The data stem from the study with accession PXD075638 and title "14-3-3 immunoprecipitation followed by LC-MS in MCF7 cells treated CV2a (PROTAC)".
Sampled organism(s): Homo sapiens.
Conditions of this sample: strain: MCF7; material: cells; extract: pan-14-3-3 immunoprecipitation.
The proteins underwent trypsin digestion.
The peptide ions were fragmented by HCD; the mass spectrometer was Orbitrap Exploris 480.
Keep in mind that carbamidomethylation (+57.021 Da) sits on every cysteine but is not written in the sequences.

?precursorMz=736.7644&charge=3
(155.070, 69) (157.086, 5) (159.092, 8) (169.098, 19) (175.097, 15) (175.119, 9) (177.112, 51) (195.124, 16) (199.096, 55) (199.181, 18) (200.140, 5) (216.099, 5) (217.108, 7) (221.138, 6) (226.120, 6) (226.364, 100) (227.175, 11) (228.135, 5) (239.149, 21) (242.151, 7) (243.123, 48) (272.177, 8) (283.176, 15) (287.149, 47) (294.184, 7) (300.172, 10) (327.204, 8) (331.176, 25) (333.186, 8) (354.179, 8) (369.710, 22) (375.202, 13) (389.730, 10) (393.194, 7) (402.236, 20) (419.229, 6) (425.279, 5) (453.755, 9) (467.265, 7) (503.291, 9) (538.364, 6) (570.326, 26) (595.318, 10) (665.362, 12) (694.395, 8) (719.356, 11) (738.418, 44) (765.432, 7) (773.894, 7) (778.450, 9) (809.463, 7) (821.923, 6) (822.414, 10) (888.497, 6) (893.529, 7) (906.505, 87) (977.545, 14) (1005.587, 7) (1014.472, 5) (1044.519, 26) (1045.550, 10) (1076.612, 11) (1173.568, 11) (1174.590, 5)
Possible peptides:
1) ILPTLPQQLQVAPAPAPAPGTK, 90%
Modified residues: none
Calculated mass: 2207.2678 Da
Error: +1.6 ppm
Matched intensity: 32%
Bonds covered: 10 of 21
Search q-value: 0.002
Cleavage: one end was not made by the enzyme
Order not shown by the fragments: P3-T4, P6-Q10, P15-A16, P17-A18, P19-K22
Annotated peaks:
y4 402.24
y6 570.33
y8 738.42
y8 2+ 369.71
y9 809.46
y10 906.51
y10 2+ 453.76
y11 977.55
y12 1076.61
b2 227.18
b4 425.28
b5 538.36
y5-H2O 2+ 228.14
y10-H2O 888.50
a2 199.18
int APG 226.12
int PQQ 354.18
int LPQQ 467.27
int PQQLQ 595.32
int PTLPQQ 665.36
int PQQLQV 694.40